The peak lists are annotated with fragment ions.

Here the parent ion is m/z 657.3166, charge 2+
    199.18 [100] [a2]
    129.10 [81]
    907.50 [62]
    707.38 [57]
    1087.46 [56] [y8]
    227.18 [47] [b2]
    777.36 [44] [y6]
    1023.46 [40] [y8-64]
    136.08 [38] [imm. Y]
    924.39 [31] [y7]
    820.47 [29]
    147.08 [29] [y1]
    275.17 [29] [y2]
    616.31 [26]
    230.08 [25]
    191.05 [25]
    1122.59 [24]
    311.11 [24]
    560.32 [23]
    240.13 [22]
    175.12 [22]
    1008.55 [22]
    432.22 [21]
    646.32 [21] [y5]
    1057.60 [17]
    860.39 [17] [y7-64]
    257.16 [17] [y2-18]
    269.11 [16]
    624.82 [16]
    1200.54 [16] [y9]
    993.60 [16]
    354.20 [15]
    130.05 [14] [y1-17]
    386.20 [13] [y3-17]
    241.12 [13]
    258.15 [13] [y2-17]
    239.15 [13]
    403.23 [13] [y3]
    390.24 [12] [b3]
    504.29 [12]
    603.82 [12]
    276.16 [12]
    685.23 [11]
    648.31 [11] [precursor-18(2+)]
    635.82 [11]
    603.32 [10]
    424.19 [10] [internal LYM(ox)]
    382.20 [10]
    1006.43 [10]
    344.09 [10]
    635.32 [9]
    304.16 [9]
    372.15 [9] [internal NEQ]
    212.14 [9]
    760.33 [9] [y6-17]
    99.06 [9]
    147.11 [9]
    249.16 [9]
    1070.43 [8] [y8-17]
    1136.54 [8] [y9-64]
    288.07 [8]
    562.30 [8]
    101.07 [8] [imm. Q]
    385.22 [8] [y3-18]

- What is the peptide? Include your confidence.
  ILYM(ox)MNEQKQ
Estimated probability: 98%

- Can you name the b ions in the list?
  b2 and b3.